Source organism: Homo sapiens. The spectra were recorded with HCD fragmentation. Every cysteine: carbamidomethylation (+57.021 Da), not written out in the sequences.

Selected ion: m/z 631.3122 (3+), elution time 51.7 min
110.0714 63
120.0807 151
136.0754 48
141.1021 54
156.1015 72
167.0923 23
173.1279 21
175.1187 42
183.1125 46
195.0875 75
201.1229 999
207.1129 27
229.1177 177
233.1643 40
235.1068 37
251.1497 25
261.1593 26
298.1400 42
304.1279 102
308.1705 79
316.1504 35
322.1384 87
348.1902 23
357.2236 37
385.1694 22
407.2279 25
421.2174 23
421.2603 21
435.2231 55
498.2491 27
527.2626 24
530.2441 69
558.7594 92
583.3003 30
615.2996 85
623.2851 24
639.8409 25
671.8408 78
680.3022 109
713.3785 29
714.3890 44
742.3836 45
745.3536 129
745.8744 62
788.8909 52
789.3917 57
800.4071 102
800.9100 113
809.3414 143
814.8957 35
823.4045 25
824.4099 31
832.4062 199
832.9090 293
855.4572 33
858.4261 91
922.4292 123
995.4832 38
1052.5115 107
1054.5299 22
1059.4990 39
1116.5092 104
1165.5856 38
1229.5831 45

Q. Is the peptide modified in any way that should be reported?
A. Yes, oxidation on M15.

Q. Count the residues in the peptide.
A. Length: 17 residues.

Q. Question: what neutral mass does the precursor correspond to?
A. From (m/z − 1.00728) × 3 we get 1890.915 Da.

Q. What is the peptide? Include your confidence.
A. DISSFLLGHIEGSDM(ox)VR
Confidence in the match: 99%
Next best: none found

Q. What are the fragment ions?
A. y1+ (175.12), y3+ (421.22), y5+ (623.29), y6+ (680.30), y7+ (809.34), y8+ (922.43), y9++ (530.24), y10+ (1116.51), y10++ (558.76), y11+ (1229.58), y11++ (615.30), y12++ (671.84), y14++ (788.89), y15++ (832.41), b2+ (229.12), b3+ (316.15), y3-CH4SO+ (357.22), y8-CH4SO+ (858.43), y9-CH4SO+ (995.48), y9-CH4SO++ (498.25), y10-CH4SO+ (1052.51), y11-CH4SO++ (583.30), y12-CH4SO++ (639.84), y15-CH4SO++ (800.41), y15-H2O++ (823.40), b3-H2O+ (298.14), b4-H2O+ (385.17), a2+ (201.12), internal GH-CO (167.09), internal GH (195.09), internal SF-CO (207.11), internal FL-CO (233.16), internal SF (235.11), internal HI (251.15), internal FL (261.16), internal SSF-H2O (304.13), internal LGH (308.17), internal SSF (322.14), internal SFL (348.19), internal ISSF (435.22), imm. H (110.07), imm. F (120.08), y14++ isotope (789.39), y15-CH4SO++ isotope (800.91), y15++ isotope (832.91)

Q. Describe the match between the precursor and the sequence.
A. Calc. m/z 631.3121, error +0.1 ppm.

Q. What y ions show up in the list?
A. y1, y3, y5, y6, y7, y8, y9, y10, y11, y12, y14 and y15.

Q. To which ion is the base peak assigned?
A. m/z 201.1229 is labelled a2+, which refers to the first 2 residues (DI), charge 1+, minus CO.